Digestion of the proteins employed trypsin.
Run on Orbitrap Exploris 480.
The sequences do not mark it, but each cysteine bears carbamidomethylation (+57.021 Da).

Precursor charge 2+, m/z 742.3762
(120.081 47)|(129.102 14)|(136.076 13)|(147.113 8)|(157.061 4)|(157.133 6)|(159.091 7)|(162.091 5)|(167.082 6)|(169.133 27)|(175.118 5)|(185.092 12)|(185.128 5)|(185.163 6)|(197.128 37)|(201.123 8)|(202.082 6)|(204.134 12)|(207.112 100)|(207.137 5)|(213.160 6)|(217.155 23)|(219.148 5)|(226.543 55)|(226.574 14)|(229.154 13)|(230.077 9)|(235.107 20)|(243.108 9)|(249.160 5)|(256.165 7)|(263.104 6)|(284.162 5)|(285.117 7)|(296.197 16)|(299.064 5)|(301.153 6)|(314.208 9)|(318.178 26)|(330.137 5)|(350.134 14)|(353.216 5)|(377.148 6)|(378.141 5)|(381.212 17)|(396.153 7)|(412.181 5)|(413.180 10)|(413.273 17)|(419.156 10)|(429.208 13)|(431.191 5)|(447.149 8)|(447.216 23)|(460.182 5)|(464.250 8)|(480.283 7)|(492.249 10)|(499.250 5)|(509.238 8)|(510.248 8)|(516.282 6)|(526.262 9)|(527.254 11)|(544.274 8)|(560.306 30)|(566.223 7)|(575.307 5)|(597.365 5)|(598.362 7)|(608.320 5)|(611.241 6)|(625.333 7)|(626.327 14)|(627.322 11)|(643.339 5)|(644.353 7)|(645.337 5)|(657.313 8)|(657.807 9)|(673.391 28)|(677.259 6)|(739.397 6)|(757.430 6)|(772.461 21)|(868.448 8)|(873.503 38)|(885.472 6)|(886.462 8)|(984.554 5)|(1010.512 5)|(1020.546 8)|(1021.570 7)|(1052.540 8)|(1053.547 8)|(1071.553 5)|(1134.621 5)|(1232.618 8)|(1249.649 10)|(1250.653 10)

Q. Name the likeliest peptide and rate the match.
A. SFDNFTVLLENGK
Estimated confidence: firm

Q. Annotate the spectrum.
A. 147.11 -> y1 +K, 204.13 -> y2 +G, 318.18 -> y3 +N, 447.22 -> y4 +E, 560.31 -> y5 +L, 673.39 -> y6 +L, 772.46 -> y7 +V, 873.50 -> y8 +T, 1134.62 -> y10 +NF, 1249.65 -> y11 +D, 625.33 -> y11^2, 235.11 -> b2 +SF, 350.13 -> b3 +D, 611.24 -> b5 +NF, 129.10 -> y1-H2O, 301.15 -> y3-NH3, 429.21 -> y4-H2O, 1232.62 -> y11-NH3, 447.15 -> b4-NH3, 207.11 -> a2, 296.20 -> internal-TVL-H2O, 314.21 -> internal-TVL, 377.15 -> internal-FDN, 120.08 -> imm F, 1250.65 -> y11 iso1

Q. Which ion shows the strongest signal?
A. Ion a2 is the peak at m/z 207.112: the first 2 residues (SF), charge 1+, minus CO.